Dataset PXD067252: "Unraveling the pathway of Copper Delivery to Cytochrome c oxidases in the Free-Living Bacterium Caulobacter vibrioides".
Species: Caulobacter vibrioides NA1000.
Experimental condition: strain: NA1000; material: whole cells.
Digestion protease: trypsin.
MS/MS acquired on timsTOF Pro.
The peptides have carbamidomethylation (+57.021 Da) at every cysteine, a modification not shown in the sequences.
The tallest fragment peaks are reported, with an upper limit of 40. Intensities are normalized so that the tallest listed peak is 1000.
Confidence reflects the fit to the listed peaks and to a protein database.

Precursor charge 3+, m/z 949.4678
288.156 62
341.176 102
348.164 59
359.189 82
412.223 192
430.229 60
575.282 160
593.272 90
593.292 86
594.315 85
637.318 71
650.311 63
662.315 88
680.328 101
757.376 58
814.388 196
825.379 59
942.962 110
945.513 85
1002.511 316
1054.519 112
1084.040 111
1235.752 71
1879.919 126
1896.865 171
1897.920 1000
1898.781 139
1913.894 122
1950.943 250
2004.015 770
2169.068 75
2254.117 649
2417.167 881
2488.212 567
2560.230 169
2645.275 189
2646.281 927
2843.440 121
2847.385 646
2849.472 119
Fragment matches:
m/z 288.156: b3
m/z 341.176: b4-H2O
m/z 359.189: b4
m/z 412.223: b5-H2O
m/z 430.229: b5
m/z 575.282: b6-H2O
m/z 593.292: b6
m/z 662.315: b7-H2O
m/z 680.328: b7
m/z 825.379: b8-H2O
m/z 1002.511: y18²⁺
m/z 1054.519: y9
m/z 1084.040: y19²⁺
m/z 2004.015: y18
m/z 2254.117: y20
m/z 2417.167: y21
m/z 2488.212: y22
m/z 2646.281: y24
Proposed peptides:
  TVSAAYSYPFIAHAALEPQNCTAHVK - 0.90
Mods: only the fixed ones; Elemental formula: C128H192N34O38S; Monoisotopic mass: 2845.3857 Da; Error: -1.5 ppm; Observed mass: 2845.382 Da; Residues the ladder does not order: T1-V2, P9-E17, P18-K26